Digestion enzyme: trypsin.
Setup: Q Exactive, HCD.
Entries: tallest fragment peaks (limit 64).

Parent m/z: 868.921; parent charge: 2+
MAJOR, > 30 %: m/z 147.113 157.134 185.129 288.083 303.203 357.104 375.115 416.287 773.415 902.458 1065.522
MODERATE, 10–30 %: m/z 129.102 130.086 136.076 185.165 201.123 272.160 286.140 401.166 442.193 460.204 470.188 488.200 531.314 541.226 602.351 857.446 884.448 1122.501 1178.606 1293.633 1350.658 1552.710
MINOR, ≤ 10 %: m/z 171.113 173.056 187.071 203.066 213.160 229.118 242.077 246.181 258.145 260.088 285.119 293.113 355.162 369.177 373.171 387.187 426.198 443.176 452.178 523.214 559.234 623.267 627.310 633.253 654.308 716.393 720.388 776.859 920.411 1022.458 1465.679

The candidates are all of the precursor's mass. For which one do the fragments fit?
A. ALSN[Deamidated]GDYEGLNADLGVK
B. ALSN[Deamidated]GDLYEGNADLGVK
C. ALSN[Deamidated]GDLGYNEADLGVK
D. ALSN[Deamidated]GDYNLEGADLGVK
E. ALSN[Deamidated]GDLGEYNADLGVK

Option B.

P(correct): 0.99
Interpreted peaks: y1-H2O at 129.102; y1-NH3 at 130.086; immonium Y at 136.076; y1 at 147.113; a2 at 157.134; int. LG at 171.113; int. N[Deamidated]G at 173.056; b2 at 185.129; int. EG at 187.071; int. LS at 201.123; int. SN[Deamidated] at 203.066; int. DL at 229.118; int. SN[Deamidated]G-H2O at 242.077; y2 at 246.181; int. SN[Deamidated]G at 260.088; b3 at 272.160; int. GDL at 286.140; int. N[Deamidated]GD at 288.083; int. YE at 293.113; y3 at 303.203; b4-H2O at 369.177; int. LSN[Deamidated]G at 373.171; int. SN[Deamidated]GD at 375.115; b4 at 387.187; int. N[Deamidated]GDL at 401.166; y4 at 416.287; b5-H2O at 426.198; y5 at 531.314; b6-H2O at 541.226; b6 at 559.234; y6 at 602.351; b7-H2O at 654.308; y7 at 716.393; y8 at 773.415; y15^2+ at 776.859; y9-H2O at 884.448; y9 at 902.458; y10 at 1065.522; y11 at 1178.606; y12 at 1293.633; y13 at 1350.658; y14 at 1465.679; y15 at 1552.710